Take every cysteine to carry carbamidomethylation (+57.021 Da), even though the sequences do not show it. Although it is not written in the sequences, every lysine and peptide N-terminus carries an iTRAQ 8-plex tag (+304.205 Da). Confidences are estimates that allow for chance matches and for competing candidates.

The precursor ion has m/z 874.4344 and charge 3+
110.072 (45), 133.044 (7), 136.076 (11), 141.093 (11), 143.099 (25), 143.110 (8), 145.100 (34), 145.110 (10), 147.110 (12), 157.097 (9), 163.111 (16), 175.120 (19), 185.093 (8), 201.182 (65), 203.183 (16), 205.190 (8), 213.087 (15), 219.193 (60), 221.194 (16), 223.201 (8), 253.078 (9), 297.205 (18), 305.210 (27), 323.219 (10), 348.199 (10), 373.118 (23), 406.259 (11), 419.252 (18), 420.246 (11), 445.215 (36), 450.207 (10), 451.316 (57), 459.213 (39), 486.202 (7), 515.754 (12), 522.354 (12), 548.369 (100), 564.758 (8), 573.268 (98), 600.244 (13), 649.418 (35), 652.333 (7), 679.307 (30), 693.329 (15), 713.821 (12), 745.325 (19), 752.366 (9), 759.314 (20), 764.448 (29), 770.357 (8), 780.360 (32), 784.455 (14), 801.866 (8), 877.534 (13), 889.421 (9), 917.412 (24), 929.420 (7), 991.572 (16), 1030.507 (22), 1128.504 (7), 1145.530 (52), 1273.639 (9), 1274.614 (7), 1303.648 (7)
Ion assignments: 451.316 (y1 +K); 548.369 (y2 +P); 649.418 (y3 +T); 764.448 (y4 +D); 877.534 (y5 +L); 991.572 (y6 +N); 419.252 (b1 +N); 693.329 (b3 +CN); 780.360 (b4 +S); 917.412 (b5 +H); 459.213 (b5++); 1030.507 (b6 +L); 515.754 (b6++); 1145.530 (b7 +D); 573.268 (b7++); 679.307 (b9++ +PD); 929.420 (b13++); 450.207 (b5-H2O++); 1128.504 (b7-NH3); 564.758 (b7-NH3++); 752.366 (a4); 889.421 (a5); 185.093 (internal DP-CO); 213.087 (internal DP); 373.118 (internal PDC); 486.202 (internal PDCL); 600.244 (internal PDCLN); 110.072 (imm H); 133.044 (imm C(cam)); 305.210 (intact tag)
Proposed peptide: NCNSHLDPDCLNLDTPK [near certain]
Modified residues: only the fixed ones
Molecular formula: C95[13C]14H177N31[15N]2O37S2
Bond coverage: 13 of 16
Protein: Uncharacterized protein (C7M84_000313, A0A423TWU9)
Location: 20-36
Measured neutral mass: 2620.281 Da
Cleavage: one end was not made by the enzyme
Order taken from the database: C2-N3, P8-D9, C10-L11

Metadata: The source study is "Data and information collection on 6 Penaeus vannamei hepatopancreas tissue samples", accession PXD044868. Organism of origin: Penaeus vannamei. Conditions of this sample: material: hepatopancreas; treatment: white spot syndrome virus infection; time: 12 h post infection. Protein cleavage by trypsin. The instrument in this experiment was Q Exactive HF.